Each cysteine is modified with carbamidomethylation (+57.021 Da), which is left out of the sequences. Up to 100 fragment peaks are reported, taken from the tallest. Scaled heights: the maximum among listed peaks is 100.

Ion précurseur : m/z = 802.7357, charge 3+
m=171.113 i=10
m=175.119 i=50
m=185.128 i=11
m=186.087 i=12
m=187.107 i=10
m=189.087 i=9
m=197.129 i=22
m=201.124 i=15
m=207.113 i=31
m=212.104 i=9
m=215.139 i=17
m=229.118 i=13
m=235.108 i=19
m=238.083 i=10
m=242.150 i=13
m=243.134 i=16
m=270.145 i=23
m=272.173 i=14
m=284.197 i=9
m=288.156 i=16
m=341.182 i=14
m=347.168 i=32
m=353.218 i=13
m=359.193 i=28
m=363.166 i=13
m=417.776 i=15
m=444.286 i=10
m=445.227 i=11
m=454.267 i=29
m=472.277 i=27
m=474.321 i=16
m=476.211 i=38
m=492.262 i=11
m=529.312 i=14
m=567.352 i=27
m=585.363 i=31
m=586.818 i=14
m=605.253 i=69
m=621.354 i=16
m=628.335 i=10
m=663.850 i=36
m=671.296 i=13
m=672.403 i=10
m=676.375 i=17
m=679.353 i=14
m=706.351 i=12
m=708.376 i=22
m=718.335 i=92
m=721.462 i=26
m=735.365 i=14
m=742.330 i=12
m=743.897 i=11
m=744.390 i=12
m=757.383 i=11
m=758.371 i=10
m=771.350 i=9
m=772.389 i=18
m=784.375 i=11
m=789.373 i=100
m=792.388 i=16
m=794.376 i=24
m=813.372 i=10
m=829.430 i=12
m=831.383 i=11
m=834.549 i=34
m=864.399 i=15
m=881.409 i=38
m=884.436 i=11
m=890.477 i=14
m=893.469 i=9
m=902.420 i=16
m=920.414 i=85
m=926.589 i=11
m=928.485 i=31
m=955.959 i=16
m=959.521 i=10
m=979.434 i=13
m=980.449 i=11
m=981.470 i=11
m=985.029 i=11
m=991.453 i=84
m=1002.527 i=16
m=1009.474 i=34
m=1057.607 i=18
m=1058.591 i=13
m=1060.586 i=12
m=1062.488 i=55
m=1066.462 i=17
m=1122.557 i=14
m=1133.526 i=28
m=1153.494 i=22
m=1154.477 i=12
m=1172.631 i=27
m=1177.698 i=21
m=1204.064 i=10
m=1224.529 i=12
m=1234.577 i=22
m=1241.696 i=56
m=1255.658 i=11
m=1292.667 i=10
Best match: TSVALLSGGLDSATAAAMALEEGDR (secure, 99%)
Molecular formula: C99H168N28O39S
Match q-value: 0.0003
Fragment annotation: y7 789.373 | y6 718.335 | y8 920.414 | y9 991.453 | y5 605.253 | y10 1062.488 | y1 175.119 | y4 476.211 | y3 347.168 | b6 585.363 | b5-H2O 454.267 | b4 359.193 | y11 1133.526 | b6-H2O 567.352 | b5 472.277 | b3-H2O 270.145 | y12 1234.577 | internal LE-CO 215.139 | internal LE 243.134 | b3 288.156 | internal LS 201.124 | b4-H2O 341.182 | internal LD 229.118 | internal AL 185.128 | b14-H2O 1255.658 | internal VA 171.113 | internal SV 187.107 | a5 444.286 | b2 189.087 | internal VAL 284.197

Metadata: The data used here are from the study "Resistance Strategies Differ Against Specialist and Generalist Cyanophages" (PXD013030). Recorded for this sample: organism: Synechococcus; treatment: cyanophage infection. Cleaved with trypsin. Fragment spectra were generated by HCD and measured on Q Exactive.